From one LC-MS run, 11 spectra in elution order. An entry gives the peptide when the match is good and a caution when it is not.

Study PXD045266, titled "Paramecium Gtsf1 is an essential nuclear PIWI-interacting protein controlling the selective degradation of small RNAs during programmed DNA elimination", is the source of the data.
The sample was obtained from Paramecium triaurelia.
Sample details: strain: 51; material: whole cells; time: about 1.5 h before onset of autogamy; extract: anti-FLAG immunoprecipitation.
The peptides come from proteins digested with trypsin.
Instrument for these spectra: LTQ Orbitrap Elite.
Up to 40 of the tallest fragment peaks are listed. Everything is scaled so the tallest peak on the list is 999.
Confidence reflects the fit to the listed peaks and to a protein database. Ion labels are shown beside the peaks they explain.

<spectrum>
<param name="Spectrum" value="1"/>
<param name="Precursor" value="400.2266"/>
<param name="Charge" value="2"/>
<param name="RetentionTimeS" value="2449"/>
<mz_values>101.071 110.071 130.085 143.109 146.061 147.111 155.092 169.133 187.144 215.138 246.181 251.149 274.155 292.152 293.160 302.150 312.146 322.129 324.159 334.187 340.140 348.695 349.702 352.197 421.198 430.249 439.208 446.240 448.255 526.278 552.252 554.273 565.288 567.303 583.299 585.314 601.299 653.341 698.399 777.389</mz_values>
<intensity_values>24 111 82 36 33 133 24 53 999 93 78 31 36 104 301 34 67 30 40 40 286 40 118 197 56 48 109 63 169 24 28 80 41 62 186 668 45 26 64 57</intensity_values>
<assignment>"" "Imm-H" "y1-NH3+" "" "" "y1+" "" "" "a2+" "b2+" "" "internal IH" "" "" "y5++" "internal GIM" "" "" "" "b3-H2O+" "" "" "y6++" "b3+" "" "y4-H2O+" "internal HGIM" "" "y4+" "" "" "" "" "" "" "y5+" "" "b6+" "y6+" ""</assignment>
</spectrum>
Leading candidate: TIHGIMK
Reliability: 0.55
Observed mass: 798.439 Da

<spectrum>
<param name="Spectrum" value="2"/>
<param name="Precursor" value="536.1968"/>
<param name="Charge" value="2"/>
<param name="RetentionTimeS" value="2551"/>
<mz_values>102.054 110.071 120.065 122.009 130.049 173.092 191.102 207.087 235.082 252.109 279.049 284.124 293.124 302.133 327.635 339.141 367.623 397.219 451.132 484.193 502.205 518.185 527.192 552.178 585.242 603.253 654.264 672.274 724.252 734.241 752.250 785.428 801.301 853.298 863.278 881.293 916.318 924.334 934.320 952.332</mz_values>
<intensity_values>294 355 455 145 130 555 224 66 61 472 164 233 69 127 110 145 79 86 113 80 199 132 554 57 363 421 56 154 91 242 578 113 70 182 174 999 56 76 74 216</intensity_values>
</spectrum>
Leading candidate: unassigned
Observed mass: 1070.379 Da

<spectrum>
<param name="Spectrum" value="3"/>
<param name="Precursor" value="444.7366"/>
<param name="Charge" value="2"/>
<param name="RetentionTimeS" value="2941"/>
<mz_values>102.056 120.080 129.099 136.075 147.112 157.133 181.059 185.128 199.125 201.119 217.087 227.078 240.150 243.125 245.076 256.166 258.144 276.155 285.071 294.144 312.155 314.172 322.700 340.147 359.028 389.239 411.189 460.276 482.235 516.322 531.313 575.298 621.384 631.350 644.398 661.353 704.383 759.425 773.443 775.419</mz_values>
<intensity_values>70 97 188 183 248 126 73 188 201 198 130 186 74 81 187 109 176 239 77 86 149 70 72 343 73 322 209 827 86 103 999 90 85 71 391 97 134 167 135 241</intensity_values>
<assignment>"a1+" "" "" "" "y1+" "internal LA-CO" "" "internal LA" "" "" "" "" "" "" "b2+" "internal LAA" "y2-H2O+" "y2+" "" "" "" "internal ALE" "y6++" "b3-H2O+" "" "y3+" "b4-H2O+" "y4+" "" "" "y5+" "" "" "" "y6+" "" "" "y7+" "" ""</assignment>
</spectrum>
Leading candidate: EDLAALEK
Reliability: 0.99
PTMs: none; Intensity explained: 63%; Backbone bonds with an ion: 7 of 7; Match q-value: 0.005; Observed mass: 887.459 Da

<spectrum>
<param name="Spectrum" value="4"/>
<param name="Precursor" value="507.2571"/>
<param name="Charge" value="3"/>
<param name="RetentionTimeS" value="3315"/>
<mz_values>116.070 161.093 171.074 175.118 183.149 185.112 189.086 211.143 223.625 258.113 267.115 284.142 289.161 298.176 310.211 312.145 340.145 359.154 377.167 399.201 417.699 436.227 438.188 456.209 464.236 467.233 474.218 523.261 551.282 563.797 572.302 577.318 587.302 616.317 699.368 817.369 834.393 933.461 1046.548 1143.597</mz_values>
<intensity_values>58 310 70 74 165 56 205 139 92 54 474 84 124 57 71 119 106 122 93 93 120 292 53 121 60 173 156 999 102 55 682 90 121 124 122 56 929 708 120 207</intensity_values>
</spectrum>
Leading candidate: unknown
Observed mass: 1518.749 Da

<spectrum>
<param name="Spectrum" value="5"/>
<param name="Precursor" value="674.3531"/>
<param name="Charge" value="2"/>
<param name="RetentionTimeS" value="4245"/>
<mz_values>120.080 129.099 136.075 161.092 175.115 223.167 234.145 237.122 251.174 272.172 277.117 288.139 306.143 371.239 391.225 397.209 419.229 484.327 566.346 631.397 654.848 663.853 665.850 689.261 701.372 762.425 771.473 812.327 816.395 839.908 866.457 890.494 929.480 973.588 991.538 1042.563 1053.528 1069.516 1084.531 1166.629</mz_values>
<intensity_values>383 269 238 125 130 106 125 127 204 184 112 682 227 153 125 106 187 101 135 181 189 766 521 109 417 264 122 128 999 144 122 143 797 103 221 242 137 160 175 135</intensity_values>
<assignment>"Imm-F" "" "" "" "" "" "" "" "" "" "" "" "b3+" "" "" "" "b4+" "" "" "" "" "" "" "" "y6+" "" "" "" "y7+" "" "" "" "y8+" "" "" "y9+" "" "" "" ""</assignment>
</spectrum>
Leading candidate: GTFLIDGNQNLR
Reliability: 0.85
PTMs: none; Intensity explained: 33%; Backbone bonds with an ion: 4 of 11; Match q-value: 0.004; Observed mass: 1346.692 Da

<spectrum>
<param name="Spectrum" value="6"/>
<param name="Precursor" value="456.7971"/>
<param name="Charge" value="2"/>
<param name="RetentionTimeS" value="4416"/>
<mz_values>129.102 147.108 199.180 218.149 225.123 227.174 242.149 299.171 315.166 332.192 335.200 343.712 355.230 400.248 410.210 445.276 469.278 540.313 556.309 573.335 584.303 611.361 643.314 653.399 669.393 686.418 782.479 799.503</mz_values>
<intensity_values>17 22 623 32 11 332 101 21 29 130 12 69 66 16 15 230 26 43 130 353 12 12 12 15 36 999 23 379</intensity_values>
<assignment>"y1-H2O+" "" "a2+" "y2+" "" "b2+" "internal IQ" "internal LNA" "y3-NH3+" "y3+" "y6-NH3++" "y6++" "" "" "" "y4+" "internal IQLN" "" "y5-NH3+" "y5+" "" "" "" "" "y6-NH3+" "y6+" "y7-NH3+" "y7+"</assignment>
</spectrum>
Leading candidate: ILIQLNAK
Reliability: 0.98
PTMs: none; Intensity explained: 94%; Backbone bonds with an ion: 6 of 7; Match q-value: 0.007; Observed mass: 911.580 Da

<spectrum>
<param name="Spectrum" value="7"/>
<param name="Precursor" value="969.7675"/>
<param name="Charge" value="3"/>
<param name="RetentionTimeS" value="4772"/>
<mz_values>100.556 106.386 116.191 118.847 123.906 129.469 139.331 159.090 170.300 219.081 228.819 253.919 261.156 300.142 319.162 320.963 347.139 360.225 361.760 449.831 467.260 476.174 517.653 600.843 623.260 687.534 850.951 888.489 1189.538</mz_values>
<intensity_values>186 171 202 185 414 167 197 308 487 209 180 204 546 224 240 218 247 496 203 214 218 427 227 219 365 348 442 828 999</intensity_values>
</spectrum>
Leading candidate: unidentified
Observed mass: 2906.281 Da

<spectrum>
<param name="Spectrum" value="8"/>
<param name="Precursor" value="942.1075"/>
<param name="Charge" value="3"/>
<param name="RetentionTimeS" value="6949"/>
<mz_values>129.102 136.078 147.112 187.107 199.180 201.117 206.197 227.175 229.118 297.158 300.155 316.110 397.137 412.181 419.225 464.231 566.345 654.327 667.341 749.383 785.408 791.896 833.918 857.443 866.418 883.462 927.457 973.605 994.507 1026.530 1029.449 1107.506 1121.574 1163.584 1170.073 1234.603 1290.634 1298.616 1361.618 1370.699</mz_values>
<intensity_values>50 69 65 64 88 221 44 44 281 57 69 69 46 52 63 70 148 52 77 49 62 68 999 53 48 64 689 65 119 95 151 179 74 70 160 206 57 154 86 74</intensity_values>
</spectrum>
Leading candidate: no peptide assigned
Observed mass: 2823.301 Da

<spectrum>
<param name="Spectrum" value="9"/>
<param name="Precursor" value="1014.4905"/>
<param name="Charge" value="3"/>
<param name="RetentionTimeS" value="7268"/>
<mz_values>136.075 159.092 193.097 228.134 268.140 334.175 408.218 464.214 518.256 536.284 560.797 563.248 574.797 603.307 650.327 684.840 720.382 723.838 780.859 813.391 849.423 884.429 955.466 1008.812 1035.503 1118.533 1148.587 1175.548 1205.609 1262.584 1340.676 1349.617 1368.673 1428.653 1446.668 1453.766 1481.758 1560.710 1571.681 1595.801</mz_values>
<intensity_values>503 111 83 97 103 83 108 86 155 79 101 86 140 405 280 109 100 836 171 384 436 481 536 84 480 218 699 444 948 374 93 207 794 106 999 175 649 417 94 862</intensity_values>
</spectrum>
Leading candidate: unidentified
Observed mass: 3040.450 Da

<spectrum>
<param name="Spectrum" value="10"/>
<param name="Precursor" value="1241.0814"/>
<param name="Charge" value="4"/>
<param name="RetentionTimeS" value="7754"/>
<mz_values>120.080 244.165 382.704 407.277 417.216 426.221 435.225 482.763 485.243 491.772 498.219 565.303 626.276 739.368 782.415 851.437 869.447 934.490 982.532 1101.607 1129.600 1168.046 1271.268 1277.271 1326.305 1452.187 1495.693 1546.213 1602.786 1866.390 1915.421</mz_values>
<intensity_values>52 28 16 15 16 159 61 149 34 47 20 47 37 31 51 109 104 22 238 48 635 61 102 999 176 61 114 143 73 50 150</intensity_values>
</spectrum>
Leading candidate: unassigned
Observed mass: 4960.296 Da

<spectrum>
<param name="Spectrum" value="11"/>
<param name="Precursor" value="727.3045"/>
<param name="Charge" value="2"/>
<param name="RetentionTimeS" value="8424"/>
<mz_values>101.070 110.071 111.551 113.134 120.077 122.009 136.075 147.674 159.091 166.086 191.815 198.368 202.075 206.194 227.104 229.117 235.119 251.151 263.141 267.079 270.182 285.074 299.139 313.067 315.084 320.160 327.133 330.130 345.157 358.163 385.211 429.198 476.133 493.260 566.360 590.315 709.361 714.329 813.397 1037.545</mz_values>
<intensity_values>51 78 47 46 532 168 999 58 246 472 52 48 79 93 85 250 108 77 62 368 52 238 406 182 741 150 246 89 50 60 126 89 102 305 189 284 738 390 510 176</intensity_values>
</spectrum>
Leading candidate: none found
Observed mass: 1452.594 Da